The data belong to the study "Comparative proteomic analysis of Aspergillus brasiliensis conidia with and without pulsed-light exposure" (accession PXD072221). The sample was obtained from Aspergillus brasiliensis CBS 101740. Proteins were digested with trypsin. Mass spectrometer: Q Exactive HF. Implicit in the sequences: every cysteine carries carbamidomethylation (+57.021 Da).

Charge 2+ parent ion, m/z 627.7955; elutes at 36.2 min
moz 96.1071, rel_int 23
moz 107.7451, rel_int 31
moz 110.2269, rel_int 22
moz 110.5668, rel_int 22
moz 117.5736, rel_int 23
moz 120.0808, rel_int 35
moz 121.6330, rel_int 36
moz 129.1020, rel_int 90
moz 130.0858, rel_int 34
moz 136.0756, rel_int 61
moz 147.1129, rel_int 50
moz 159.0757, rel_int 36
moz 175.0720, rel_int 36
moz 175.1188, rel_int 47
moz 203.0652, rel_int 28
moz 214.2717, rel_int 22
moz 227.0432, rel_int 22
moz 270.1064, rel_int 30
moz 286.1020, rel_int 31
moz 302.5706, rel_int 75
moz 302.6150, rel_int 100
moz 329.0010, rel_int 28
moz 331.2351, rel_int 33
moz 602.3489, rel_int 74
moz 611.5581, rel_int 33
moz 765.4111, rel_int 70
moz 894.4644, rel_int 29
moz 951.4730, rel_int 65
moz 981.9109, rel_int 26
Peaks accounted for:
147.1129 → y1 +K
331.2351 → y3 +AI
602.3489 → y6 +GDV
765.4111 → y7 +Y
894.4644 → y8 +E
951.4730 → y9 +G
203.0652 → b2 +DS
129.1020 → y1-H2O
130.0858 → y1-NH3
286.1020 → b3-H2O
175.0720 → a2
159.0757 → internal TG
136.0756 → imm Y
Peptide candidates:
#1 DSTGEYGDVAIK (high, 99%)
Share of listed intensity explained: 53%
Precursor neutral mass: 1253.576 Da